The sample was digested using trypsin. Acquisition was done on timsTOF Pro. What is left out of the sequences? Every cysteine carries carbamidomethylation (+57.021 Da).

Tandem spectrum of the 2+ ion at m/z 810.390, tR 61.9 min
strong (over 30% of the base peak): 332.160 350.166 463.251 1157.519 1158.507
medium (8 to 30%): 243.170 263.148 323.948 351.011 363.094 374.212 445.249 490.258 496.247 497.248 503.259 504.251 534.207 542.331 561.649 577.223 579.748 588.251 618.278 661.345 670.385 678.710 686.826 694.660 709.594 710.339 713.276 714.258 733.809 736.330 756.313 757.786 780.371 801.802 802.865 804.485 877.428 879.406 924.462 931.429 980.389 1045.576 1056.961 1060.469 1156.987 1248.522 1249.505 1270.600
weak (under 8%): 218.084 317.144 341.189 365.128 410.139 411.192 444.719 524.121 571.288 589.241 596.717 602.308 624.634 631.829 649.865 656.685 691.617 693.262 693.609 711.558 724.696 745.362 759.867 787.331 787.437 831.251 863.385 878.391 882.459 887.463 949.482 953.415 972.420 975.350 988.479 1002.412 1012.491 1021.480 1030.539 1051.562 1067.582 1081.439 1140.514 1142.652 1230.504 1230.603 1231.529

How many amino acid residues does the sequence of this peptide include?
It contains 14 residues.

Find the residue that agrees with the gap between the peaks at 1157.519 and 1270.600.
Here the gap is 113.081, a match for leucine or isoleucine (L/I) with its residue mass of 113.084.

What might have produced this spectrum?
TTFLPEGELPECAR, probability 99%

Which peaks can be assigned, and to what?
332.160	b3-18
350.166	b3
445.249	b4-18
463.251	b4
745.362	y6
759.867	y13^2
931.429	y8
988.479	b9
1060.469	y9
1140.514	y10-17
1157.519	y10
1270.600	y11

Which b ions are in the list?
b3, b4 and b9.

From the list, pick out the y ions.
y6, y8, y9, y10, y11 and y13.